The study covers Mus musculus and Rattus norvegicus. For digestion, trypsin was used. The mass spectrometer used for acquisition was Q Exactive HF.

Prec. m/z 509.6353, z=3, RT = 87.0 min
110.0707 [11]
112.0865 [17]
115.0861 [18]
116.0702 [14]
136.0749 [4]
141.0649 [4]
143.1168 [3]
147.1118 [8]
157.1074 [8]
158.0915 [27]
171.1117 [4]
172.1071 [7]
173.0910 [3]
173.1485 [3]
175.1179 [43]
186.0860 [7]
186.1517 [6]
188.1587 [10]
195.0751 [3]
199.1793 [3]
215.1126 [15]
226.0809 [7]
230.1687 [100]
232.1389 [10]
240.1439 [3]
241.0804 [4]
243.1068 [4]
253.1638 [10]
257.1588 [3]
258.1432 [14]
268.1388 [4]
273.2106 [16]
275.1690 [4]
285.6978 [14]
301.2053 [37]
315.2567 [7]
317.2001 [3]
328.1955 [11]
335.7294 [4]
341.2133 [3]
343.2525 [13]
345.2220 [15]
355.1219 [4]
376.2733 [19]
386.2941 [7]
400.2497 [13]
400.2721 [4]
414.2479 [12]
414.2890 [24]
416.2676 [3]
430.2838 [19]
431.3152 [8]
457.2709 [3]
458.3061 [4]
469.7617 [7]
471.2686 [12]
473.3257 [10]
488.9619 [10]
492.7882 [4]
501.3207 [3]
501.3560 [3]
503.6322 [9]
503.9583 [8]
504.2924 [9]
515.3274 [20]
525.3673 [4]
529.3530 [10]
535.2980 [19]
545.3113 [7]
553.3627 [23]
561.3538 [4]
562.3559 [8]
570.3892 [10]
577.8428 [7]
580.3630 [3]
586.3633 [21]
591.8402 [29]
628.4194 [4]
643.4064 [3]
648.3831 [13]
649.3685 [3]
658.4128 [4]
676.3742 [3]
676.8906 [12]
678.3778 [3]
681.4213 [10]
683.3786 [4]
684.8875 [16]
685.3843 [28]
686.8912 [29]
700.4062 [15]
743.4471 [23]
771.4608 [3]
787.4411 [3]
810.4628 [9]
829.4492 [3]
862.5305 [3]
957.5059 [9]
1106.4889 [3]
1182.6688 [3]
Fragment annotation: y(1) = 175.1179 | y(2) = 232.1389 | y(3) = 345.2220 | y(4) = 458.3061 | y(5) = 515.3274 | y(6) = 586.3633 | y(7) = 700.4062 | y(8) = 829.4492 | y(9) = 957.5059 | b(1) = 301.2053 | b(2) = 414.2890 | b(3) = 570.3892 | b(3)++ = 285.6978 | b(5)++ = 414.2479 | b(6)++ = 471.2686 | b(8)++ = 535.2980 | b(9) = 1182.6688 | b(9)++ = 591.8402 | b(10)++ = 648.3831 | b(11)++ = 676.8906 | y(1)-H2O = 157.1074 | y(1)-NH3 = 158.0915 | y(2)-NH3 = 215.1126 | y(3)-NH3 = 328.1955 | y(7)-NH3 = 683.3786 | b(3)-NH3 = 553.3627 | b(4)-NH3 = 681.4213 | b(4)-NH3++ = 341.2133 | b(5)-NH3 = 810.4628 | a(1) = 273.2106 | a(2) = 386.2941 | prec-H2O+++ = 503.6322 | prec-NH3+++ = 503.9583 | GL-CO internal = 143.1168 | GL internal = 171.1117 | NA internal = 186.0860 | NAG internal = 243.1068 | R-NH3 immonium = 112.0865 | whole tag = 230.1687 | prec-NH3+++ M+1 = 504.2924
Possible peptides:
1. (+229.16)-ALRQENAGLLGR (99%)
Modifications: a TMT 6/10/11-plex tag on the N-terminus; Formula: C62[13C]4H116N21[15N]O19; Theoretical neutral mass: 1525.8892 Da; Precursor mass error: -3.3 ppm; Share of listed intensity explained: 58%; Bonds covered: 11 of 11; Precursor neutral mass: 1525.884 Da; Stretches of unproven order: none